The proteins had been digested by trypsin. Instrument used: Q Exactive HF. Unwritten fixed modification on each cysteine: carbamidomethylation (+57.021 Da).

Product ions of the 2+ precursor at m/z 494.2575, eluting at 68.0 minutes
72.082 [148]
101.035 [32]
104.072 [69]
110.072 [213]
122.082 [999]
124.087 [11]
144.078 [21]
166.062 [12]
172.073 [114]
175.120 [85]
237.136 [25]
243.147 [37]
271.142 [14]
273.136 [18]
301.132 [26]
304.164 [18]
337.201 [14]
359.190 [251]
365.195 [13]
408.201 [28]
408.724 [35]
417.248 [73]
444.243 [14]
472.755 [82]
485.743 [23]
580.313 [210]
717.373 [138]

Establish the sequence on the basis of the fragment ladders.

Precursor m/z = 494.2575, charge = 2+, neutral mass = 986.500 Da.

From a start of water plus a proton (19.018), the y ions read from the C-terminal end:
y1 175.120: +156.102 = R
y2 304.164: +129.044 = E
y3 417.248: +113.084 = L/I
y4 580.313: +163.065 = Y
y5 717.373: +137.060 = H
Whole peptide (MH+) minus the last y ion: 270.13 = a gap that could be N + R

In the b series, reading runs from the N-terminus and begins at a proton (1.007):
b1 101.035: +100.028 = G with the terminal +43.01
b2 172.073: +71.038 = A
b3 271.142: +99.069 = V
b4 408.201: +137.059 = H

The matching sequence is [+43.0058]-GAVHYLER, which has a calculated mass of 986.493 Da. The mass differences alone cannot distinguish L from I.

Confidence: probable
What each peak is:
* 72.082 = imm(V)
* 101.035 = b_1
* 110.072 = imm(H)
* 144.078 = a_2
* 172.073 = b_2
* 175.120 = y_1
* 237.136 = int(VH)
* 243.147 = a_3
* 271.142 = b_3
* 273.136 = int(HY-CO)
* 301.132 = int(HY)
* 304.164 = y_2
* 359.190 = y_5++
* 408.201 = b_4
* 408.724 = y_6++
* 417.248 = y_3
* 444.243 = y_7++
* 485.743 = precursor-NH3++
* 580.313 = y_4
* 717.373 = y_5